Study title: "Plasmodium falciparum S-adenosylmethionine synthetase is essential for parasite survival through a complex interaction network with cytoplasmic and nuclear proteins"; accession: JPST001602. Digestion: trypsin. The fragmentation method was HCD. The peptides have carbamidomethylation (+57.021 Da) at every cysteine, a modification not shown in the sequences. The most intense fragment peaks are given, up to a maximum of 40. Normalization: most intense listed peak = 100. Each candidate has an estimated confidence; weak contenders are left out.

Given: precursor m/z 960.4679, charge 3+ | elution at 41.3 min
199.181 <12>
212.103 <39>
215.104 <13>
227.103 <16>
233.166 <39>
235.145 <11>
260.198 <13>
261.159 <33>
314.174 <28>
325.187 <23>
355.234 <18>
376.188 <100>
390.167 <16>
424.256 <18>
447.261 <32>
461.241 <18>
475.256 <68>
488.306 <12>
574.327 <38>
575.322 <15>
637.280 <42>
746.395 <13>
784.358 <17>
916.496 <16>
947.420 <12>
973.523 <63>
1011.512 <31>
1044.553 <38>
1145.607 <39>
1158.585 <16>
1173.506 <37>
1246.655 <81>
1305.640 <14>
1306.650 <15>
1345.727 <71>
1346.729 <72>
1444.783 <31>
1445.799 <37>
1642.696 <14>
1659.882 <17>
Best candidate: VYPNIPVNLLNPEENPEYFPDYDK
Conf.: tentative
Observed mass: 2878.382 Da
Peak assignments: 637.280 -> y5, 784.358 -> y6 +F, 947.420 -> y7 +Y, 1173.506 -> y9 +PE, 1642.696 -> y13, 1445.799 -> b13-H2O, 235.145 -> a2
Probable co-eluting peptide: FIDVVVTTAGGIEEDIIK (2+, m/z 960.03): 260.198 -> y2, 261.159 -> b2, 376.188 -> b3, 475.256 -> b4, 488.306 -> y4, 574.327 -> b5, 746.395 -> y6, 916.496 -> y8, 973.523 -> y9, 1145.607 -> y11, 1246.655 -> y12, 1345.727 -> y13